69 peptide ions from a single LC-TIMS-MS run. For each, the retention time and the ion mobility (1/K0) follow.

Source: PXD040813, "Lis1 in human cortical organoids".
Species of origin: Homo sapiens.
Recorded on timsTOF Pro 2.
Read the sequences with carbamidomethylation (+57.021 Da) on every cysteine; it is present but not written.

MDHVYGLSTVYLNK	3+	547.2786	48.6	0.825
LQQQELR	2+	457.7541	9.0	0.801
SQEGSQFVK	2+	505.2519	10.8	0.818
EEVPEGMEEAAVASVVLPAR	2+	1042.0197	69.1	1.125
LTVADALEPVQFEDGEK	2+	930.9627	64.4	1.078
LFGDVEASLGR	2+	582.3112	51.5	0.850
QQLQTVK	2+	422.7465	6.7	0.751
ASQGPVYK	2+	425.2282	5.9	0.740
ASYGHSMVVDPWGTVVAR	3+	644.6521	55.6	0.829
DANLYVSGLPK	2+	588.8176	46.9	0.887
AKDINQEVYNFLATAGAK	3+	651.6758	64.5	0.861
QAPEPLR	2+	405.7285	10.5	0.784
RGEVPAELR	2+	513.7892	13.6	0.832
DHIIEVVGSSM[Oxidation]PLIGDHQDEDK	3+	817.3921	48.5	0.921
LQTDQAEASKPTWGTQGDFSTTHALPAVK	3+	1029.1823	47.8	1.036
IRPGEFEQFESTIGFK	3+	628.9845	62.6	0.797
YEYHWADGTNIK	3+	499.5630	35.1	0.748
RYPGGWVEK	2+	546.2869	19.3	0.855
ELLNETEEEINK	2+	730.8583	38.9	0.959
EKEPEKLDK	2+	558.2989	2.8	0.808
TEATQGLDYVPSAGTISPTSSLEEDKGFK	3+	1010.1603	58.4	0.991
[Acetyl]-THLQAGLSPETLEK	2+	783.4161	44.9	1.007
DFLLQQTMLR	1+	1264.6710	63.7	1.535
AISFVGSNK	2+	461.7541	22.3	0.762
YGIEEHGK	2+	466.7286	5.7	0.763
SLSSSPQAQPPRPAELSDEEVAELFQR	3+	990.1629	64.1	1.015
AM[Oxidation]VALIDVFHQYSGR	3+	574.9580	61.2	0.850
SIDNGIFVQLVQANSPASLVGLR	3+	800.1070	93.6	0.897
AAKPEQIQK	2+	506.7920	3.7	0.820
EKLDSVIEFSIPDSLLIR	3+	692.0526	88.2	0.841
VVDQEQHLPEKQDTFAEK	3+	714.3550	22.8	0.907
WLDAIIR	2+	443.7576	56.1	0.759
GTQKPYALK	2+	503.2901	7.3	0.878
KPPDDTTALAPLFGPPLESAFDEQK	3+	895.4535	77.9	0.938
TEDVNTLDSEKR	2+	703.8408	11.8	0.941
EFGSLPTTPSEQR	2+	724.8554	37.2	0.957
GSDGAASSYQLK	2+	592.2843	15.4	0.885
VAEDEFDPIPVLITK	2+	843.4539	74.2	1.042
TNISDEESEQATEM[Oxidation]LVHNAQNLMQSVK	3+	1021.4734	74.7	1.013
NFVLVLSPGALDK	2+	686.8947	67.3	0.942
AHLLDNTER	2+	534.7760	9.8	0.857
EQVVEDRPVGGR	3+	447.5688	11.7	0.753
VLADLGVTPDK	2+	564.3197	39.9	0.855
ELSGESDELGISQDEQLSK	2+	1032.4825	46.3	1.118
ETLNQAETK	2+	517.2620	7.2	0.815
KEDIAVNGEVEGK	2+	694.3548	15.8	0.930
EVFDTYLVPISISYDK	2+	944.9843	79.2	1.079
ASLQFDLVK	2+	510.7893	50.3	0.805
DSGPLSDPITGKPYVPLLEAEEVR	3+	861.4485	74.2	0.919
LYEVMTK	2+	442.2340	23.5	0.776
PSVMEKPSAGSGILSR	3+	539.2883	32.2	0.780
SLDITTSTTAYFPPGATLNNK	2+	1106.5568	62.9	1.193
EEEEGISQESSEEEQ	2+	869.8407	22.1	0.991
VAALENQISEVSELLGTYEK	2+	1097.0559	85.1	1.189
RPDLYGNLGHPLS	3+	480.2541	40.9	0.773
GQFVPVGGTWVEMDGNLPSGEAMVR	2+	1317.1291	74.5	1.263
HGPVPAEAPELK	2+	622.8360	24.4	0.927
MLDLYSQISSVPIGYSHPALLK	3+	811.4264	75.8	1.014
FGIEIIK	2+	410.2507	50.6	0.728
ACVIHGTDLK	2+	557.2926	15.3	0.874
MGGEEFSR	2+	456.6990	13.3	0.770
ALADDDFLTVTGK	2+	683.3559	54.6	0.946
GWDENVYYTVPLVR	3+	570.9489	66.5	0.834
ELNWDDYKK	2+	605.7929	26.9	0.892
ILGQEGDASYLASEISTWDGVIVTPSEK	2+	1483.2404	89.8	1.349
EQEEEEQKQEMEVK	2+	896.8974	11.1	1.062
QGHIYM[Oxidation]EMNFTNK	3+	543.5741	30.4	0.746
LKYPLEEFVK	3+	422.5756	52.2	0.755
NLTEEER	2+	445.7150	6.5	0.781